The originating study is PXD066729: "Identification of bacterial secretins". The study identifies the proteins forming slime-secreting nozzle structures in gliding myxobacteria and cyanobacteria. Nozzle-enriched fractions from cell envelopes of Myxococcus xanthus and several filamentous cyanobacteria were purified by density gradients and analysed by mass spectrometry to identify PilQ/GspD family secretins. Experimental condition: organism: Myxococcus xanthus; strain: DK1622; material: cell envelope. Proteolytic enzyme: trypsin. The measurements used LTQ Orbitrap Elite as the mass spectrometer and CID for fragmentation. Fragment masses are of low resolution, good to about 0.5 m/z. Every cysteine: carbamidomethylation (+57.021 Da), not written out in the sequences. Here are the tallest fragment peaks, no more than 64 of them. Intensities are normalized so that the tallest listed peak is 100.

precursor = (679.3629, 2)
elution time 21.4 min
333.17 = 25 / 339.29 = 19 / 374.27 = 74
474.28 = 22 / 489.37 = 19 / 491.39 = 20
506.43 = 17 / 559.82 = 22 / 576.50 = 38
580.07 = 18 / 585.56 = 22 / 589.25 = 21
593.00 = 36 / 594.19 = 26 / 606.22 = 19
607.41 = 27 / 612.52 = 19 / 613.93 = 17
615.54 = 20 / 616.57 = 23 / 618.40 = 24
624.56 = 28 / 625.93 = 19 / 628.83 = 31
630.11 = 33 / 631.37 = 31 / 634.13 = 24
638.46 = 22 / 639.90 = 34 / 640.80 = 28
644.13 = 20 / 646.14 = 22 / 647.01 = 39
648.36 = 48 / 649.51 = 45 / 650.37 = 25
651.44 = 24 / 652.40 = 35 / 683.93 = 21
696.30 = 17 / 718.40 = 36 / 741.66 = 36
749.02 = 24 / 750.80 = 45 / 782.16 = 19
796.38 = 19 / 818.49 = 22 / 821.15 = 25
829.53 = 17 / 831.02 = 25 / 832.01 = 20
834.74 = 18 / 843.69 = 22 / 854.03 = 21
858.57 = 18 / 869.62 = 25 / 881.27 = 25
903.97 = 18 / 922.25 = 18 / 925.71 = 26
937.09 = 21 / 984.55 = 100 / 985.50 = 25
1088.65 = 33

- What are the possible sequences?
  #1 LREQLGTADQAR, 95%

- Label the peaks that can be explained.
  y3 +QAR	374.27
y4 +D	489.37
y7 +GTA	718.40
y10 +EQL	1088.65
b8	869.62
b9 +D	984.55
a5	612.52
b9 M+1	985.50

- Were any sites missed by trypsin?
  The count is 1, after R2.

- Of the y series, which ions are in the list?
  y3, y4, y7 and y10.